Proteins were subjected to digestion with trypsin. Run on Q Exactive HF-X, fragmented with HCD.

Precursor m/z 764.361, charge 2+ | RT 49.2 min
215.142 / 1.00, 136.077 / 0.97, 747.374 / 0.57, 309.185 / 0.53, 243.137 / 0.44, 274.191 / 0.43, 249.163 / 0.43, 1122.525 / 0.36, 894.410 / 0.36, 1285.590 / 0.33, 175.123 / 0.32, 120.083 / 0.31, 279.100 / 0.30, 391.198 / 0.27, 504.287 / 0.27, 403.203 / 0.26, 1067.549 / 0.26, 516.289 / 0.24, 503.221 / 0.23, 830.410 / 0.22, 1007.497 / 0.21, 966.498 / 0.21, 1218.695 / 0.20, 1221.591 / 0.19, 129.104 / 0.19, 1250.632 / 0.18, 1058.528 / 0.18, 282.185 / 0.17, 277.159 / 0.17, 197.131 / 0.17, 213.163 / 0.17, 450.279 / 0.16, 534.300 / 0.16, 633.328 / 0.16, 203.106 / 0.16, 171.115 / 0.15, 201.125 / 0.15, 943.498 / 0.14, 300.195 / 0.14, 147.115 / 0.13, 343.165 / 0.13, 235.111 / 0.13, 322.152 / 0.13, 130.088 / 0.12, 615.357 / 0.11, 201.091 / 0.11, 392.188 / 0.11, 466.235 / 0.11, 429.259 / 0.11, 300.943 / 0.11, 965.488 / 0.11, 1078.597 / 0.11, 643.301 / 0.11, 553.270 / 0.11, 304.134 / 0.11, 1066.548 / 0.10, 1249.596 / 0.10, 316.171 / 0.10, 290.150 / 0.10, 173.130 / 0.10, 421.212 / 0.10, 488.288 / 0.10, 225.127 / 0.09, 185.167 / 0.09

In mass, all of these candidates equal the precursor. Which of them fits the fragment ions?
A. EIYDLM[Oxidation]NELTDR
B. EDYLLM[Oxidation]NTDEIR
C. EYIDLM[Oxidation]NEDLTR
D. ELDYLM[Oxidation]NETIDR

Chosen: A (EIYDLM[Oxidation]NELTDR).

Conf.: secure, 99%
Annotation: y1 (175.123), y2 (290.150), y3 (391.198), y4 (504.287), y5 (633.328), y6 (747.374), y7 (894.410), y8 (1007.497), y9 (1122.525), y10 (1285.590), y10++ (643.301), b2 (243.137), y7-CH4SO (830.410), y8-CH4SO (943.498), y9-CH4SO (1058.528), y10-CH4SO (1221.591), b2-H2O (225.127), b4-H2O (503.221), a2 (215.142), IYD internal (392.188), immonium Y (136.077)